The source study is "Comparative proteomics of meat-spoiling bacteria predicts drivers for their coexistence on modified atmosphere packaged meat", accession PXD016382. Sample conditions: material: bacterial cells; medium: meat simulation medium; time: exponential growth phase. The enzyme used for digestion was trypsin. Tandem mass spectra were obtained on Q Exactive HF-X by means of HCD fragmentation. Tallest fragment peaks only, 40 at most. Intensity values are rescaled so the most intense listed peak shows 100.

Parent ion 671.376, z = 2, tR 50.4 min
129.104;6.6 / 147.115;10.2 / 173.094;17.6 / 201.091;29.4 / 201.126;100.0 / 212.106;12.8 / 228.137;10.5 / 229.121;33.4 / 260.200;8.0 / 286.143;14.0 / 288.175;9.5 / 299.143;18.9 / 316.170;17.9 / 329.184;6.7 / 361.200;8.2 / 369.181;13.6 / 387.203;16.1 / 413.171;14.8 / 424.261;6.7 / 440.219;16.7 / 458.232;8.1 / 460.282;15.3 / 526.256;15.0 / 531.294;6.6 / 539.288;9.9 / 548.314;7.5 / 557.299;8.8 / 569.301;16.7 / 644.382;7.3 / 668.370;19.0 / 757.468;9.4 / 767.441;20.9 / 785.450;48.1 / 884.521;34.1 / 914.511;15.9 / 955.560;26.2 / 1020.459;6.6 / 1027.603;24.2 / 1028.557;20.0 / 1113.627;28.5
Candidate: DIGTAVLPDAEIK (confidence 0.99)
Modified residues: none
Chemical formula: C59H100N14O21
Share of listed intensity explained: 64%
Cleavages seen: 9 of 12
Precursor neutral mass: 1340.737 Da
Fragment assignments: 147.115 [y1], 260.200 [y2], 460.282 [y4], 785.450 [y7], 884.521 [y8], 955.560 [y9], 1113.627 [y11], 229.121 [b2], 286.143 [b3], 458.232 [b5], 557.299 [b6], 767.441 [b8], 129.104 [y1-H2O], 548.314 [y11-H2O++], 369.181 [b4-H2O], 440.219 [b5-H2O], 539.288 [b6-H2O], 201.126 [a2], 173.094 [int TA], 329.184 [int GTAV], 413.171 [int PDAE], 526.256 [int PDAEI]
Probably co-isolated: AEINFVVTGYTK/2 at m/z 671.37, with 201.091 [b2], 569.301 [y5], 668.370 [y6], 914.511 [y8], 1028.557 [y9]